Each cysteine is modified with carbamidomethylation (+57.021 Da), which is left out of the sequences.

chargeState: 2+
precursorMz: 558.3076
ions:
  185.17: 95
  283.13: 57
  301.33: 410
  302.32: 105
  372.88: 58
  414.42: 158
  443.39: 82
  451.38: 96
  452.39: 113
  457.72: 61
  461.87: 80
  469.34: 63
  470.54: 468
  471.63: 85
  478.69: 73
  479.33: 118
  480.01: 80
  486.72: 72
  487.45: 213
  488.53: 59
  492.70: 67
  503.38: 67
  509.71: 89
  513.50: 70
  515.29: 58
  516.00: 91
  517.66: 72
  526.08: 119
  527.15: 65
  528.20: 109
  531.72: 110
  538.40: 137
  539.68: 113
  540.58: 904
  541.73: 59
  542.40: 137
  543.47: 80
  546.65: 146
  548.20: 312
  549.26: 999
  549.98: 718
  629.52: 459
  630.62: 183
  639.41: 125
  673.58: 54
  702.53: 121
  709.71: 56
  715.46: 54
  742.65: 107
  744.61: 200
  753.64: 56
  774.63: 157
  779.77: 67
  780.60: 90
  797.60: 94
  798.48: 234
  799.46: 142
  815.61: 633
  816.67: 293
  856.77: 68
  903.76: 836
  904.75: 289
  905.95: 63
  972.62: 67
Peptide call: ASTNLSQLPGK - 0.99
Molecular formula: C47H82N14O17
Calculated monoisotopic mass: 1114.5982 Da
Explained intensity: 39%
Backbone bonds with an ion: 7 of 10
Measured neutral mass: 1114.601 Da
Order not shown by the fragments: A1-S2, P9-K11
Identified fragments: y3 301.33; y4 414.42; y5 542.40; y6 629.52; y7 742.65; y8 856.77; y9²⁺ 479.33; b5 487.45; b7 702.53; b8 815.61; b5-H2O 469.34; b8-H2O 797.60; b8-NH3 798.48; precursor-H2O²⁺ 549.26; b5 13C 488.53; y6 13C 630.62; b8-NH3 13C 799.46; b8 13C 816.67

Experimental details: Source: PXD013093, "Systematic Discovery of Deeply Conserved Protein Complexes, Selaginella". Material from Selaginella moellendorffii was analysed. Sample details: run type: fraction series; material: green tissue; extract: native protein extract, size exclusion chromatography; fraction: SEC fraction 30. The protein sample was treated with trypsin for digestion. MS/MS acquired on Orbitrap Fusion Lumos. Low-resolution MS/MS; allow 0.5 m/z on fragment masses.